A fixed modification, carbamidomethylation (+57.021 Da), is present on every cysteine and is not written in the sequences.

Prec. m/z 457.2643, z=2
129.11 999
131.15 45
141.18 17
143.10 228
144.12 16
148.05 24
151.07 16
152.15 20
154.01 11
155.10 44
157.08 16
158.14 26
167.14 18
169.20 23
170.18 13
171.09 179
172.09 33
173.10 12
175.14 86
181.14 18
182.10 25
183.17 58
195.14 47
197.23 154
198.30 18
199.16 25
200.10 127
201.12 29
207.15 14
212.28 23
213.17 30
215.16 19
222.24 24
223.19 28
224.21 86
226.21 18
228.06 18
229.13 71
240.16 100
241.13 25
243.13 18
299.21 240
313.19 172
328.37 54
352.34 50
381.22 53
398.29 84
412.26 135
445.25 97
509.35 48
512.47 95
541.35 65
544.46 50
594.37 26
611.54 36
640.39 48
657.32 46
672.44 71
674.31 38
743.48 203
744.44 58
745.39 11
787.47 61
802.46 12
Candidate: AVAGAVAAQR
Confidence: 0.99
PTMs: none
Molecular formula: C38H68N14O12
Calculated monoisotopic mass: 912.5141 Da
Precursor error: -0.1 ppm
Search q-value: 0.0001
Species: Mycolicibacterium smegmatis
Stretches of unproven order: A1-V2, A7-Q9
Identified fragments:
* 299.21 = b4
* 143.10 = a2
* 743.48 = y8
* 171.09 = b2
* 445.25 = y4
* 175.14 = y1
* 224.21 = b3-18
* 672.44 = y7
* 744.44 = y8 M+1
* 544.46 = y5
* 158.14 = y1-17

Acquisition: The sample was sourced from Mycolicibacterium smegmatis. Conditions of this sample: material: whole cells; medium: Middlebrook 7H9; time: mid-exponential phase (OD600 0.8); genotype: wild type. Enzymatic digestion was performed using trypsin. Recorded on Orbitrap Fusion. The fragment scans are low resolution (about ±0.5 m/z).